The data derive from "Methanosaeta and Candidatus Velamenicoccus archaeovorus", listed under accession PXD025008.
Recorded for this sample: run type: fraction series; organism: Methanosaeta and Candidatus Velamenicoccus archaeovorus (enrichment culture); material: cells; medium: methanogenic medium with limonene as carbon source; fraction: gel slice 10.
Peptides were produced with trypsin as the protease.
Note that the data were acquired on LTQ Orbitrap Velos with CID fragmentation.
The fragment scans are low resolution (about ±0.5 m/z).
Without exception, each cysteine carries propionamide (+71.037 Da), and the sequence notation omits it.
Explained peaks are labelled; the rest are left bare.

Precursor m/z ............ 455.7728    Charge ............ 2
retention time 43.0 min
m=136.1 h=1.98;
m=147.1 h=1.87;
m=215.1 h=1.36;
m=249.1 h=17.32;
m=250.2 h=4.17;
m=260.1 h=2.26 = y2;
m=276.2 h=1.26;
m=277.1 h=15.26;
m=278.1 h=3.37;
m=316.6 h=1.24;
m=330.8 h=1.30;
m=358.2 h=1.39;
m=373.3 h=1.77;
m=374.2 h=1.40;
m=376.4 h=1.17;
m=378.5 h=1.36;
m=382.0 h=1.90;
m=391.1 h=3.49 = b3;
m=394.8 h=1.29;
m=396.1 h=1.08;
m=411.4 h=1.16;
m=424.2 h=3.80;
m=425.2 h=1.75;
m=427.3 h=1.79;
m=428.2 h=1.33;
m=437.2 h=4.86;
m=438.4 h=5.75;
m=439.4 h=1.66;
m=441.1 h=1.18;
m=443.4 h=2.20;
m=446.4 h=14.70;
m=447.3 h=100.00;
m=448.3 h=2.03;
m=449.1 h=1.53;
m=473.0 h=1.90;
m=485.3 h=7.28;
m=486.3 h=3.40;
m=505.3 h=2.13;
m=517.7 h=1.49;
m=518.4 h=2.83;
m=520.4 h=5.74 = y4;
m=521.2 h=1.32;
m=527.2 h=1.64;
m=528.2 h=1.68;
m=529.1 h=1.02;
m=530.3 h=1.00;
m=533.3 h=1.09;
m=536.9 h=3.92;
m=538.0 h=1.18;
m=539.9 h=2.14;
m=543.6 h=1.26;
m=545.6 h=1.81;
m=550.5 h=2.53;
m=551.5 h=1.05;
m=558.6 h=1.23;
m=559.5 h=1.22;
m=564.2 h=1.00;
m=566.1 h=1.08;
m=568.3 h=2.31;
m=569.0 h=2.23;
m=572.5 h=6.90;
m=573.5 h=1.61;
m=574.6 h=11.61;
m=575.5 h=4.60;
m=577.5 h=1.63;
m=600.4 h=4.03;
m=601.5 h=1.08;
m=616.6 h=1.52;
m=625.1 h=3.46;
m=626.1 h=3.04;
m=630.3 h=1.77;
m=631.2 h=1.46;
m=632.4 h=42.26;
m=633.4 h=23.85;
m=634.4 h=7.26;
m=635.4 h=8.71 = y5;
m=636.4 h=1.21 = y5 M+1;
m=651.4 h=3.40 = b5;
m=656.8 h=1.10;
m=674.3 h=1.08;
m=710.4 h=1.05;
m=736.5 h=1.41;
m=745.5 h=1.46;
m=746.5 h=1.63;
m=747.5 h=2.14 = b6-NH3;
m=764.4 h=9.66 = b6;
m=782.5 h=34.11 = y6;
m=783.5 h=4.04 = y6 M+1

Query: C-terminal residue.
Residue: lysine (K).

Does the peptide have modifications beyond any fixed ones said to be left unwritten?
No modifications to list.

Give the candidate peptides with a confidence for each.
1. KFDFIIK (0.99)

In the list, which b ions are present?
b3, b5 and b6.

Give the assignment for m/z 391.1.
The signal at m/z 391.1 corresponds to b3, namely the first 3 residues (KFD), charge 1+.